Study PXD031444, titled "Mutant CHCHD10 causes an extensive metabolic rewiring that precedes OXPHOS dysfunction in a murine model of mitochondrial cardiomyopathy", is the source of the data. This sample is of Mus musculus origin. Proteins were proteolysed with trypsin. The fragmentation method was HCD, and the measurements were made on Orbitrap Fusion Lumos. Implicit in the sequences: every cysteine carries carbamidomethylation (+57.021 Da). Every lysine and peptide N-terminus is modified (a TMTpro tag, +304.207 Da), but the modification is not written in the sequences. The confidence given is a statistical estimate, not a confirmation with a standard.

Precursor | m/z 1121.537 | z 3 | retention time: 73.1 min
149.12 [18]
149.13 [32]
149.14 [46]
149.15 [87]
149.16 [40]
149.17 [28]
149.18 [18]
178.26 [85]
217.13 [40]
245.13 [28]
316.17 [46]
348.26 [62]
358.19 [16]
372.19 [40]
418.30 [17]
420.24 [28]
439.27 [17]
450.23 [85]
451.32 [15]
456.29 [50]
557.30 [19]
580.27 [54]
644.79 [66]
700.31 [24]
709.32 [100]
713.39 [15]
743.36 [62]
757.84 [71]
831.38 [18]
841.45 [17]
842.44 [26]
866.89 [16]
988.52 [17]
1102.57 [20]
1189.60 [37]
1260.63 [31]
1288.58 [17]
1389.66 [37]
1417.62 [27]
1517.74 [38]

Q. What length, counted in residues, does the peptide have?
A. A total of 28 residues.

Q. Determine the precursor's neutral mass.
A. 3361.589 Da, found by subtracting 1.00728 from the m/z and multiplying the difference by 3.

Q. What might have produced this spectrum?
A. DHGEVGMEEEPFALGAEASNFQQEPIAR [firm]

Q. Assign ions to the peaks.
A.
b10^2: 709.32
b6^2: 450.23
b11^2: 757.84
b9^2: 644.79
b4: 743.36
b8^2: 580.27
y4: 456.29
PFA internal: 316.17
b4^2: 372.19
PF-CO internal: 217.13
y14: 1517.74
y10: 1189.60
y11: 1260.63
PF internal: 245.13
b1: 420.24
b10: 1417.62
b5: 842.44
b10-H2O^2: 700.31
y9: 1102.57
b2: 557.30
b12^2: 831.38
y7: 841.45
y8: 988.52
y4-NH3: 439.27
b9: 1288.58
b13^2: 866.89
y6: 713.39

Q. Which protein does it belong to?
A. Synaptopodin (Synpo, Q8CC35), residues 641 to 668.

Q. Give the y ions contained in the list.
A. y4, y6, y7, y8, y9, y10, y11 and y14.

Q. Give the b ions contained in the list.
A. b1, b2, b4, b5, b6, b8, b9, b10, b11, b12 and b13.

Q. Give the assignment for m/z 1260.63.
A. The peak at m/z 1260.63 is y11: the last 11 residues (ASNFQQEPIAR), charge 1+.